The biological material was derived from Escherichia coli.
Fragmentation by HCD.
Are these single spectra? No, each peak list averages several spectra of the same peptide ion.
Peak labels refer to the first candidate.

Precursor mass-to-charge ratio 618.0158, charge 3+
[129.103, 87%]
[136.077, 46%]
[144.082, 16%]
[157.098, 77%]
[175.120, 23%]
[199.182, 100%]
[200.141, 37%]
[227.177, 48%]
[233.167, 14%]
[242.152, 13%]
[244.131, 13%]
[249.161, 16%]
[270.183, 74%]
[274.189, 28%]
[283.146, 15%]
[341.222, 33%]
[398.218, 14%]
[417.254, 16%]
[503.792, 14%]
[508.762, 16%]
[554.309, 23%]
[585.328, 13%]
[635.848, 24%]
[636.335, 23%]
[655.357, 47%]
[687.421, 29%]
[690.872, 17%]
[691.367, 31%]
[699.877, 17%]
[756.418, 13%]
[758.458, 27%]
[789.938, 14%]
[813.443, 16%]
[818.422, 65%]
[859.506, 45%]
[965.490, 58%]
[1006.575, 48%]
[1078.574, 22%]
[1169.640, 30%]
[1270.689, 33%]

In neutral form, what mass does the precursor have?
M = (m/z − 1.00728) × 3 = 1851.026 Da.

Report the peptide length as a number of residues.
Residue count: 16.

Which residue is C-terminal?
Arginine, written R.

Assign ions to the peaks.
175.120 [y1]; 274.189 [y2]; 687.421 [y6]; 758.458 [y7]; 859.506 [y8]; 1006.575 [y9]; 503.792 [y9(2+)]; 1169.640 [y10]; 585.328 [y10(2+)]; 1270.689 [y11]; 635.848 [y11(2+)]; 699.877 [y12(2+)]; 756.418 [y13(2+)]; 813.443 [y14(2+)]; 227.177 [b2]; 341.222 [b3]; 789.938 [b14(2+)]; 690.872 [y12-H2O(2+)]; 691.367 [y12-NH3(2+)]; 199.182 [a2]; 129.103 [internal GV-CO]; 157.098 [internal GV]; 242.152 [internal LQ]; 136.077 [Imm-Y]

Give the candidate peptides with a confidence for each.
LLNLQTYFTAGVKEVR
Est. probability: 0.99

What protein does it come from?
Ribosome-binding ATPase YchF (ychF, P0ABU2), residues 276 to 291.

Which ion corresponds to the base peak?
At m/z 199.182: a2, corresponding to the first 2 residues (LL), charge 1+, minus CO.

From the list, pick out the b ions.
b2, b3 and b14.

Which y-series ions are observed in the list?
y1, y2, y6, y7, y8, y9, y10, y11, y12, y13 and y14.